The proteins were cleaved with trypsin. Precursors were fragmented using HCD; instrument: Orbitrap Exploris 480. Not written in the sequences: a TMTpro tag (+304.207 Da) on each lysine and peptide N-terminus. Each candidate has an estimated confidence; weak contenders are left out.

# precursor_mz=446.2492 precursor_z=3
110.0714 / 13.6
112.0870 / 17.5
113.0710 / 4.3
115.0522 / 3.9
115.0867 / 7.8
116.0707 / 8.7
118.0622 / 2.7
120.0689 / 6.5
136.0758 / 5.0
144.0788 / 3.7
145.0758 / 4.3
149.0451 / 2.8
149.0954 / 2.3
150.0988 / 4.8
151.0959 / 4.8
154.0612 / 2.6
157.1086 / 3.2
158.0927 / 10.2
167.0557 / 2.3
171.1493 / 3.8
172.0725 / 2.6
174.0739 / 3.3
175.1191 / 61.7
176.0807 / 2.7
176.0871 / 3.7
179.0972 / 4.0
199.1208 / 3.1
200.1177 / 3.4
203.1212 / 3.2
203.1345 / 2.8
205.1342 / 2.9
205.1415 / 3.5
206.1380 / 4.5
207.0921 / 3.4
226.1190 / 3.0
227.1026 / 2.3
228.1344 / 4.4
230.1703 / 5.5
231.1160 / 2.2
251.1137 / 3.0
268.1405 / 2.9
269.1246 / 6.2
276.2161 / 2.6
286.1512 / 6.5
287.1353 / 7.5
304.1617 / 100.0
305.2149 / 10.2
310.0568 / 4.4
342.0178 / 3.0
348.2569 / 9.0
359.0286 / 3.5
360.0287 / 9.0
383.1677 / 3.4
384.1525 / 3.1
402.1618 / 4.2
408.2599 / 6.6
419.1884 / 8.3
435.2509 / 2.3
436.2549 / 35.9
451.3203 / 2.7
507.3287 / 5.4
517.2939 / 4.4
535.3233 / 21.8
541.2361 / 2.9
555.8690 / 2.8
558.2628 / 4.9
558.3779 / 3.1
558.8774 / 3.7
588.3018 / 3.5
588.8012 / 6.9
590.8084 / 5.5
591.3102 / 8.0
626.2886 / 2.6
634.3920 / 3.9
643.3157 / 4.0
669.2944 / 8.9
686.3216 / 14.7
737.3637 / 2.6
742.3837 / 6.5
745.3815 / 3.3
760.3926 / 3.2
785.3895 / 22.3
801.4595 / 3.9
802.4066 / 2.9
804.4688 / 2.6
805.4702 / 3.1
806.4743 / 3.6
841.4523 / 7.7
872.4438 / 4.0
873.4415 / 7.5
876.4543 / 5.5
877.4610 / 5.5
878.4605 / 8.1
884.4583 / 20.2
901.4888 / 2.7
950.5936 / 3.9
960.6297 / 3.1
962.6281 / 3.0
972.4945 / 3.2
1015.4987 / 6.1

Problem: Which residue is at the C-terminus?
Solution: Arginine [R].

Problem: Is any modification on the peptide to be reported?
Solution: No, none to report.

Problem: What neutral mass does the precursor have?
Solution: 1335.726 Da, calculated as (m/z − 1.00728) × 3.

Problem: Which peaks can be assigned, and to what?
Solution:
- 112.0870: imm. R-17
- 157.1086: y(1)-18
- 158.0927: y(1)-17
- 175.1191: y(1)
- 228.1344: int. VQ
- 286.1512: y(2)-18
- 287.1353: y(2)-17
- 304.1617: y(2)
- 305.2149: tag ion
- 402.1618: y(3)-17
- 408.2599: a(1)
- 419.1884: y(3)
- 436.2549: b(1)
- 507.3287: a(2)
- 517.2939: b(6)(2+)
- 535.3233: b(2)
- 558.2628: y(4)-17
- 634.3920: b(3)
- 686.3216: y(5)-17
- 785.3895: y(6)-17
- 884.4583: y(7)-17
- 901.4888: y(7)

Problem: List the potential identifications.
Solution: MVVQRDER [0.99]

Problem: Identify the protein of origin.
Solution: Tight junction protein 1 (TJP1, Q07157), residues 258 to 265.

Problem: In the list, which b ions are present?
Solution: b1, b2, b3 and b6.

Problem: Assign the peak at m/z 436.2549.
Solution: For m/z 436.2549, the assignment is b(1): the first residue (M), charge 1+.

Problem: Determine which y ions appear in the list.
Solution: y1, y2, y3 and y7.